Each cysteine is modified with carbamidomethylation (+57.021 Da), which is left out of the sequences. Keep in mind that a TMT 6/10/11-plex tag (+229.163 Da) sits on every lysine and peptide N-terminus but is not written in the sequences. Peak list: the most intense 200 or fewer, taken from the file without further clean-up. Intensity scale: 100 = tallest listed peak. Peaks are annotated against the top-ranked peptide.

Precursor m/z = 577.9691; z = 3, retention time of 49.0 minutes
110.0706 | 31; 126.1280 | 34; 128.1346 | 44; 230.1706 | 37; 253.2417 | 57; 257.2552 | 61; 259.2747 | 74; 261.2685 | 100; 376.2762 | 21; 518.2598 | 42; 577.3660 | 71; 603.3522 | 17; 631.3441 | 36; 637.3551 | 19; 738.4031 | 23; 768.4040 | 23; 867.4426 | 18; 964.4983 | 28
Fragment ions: 376.2762 y1; 637.3551 y3; 738.4031 y4; 867.4426 y5; 964.4983 y6; 518.2598 b2; 631.3441 b3; 768.4040 b4; 603.3522 a3; 110.0706 imm H; 230.1706 cleaved tag; 126.1280 reporter; 128.1346 reporter
Candidate: QCLHPETCTK
Estimated confidence: confident, 99%
Calculated mass: 1730.8850 Da | Error: +0.3 ppm | Intensity explained: 51% | Order not shown by the fragments: Q1-C2, C8-T9

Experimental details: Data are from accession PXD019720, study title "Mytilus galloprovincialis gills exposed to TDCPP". Source organism: Mytilus galloprovincialis. The digest was prepared with trypsin. Tandem mass spectra were obtained on LTQ Orbitrap Elite.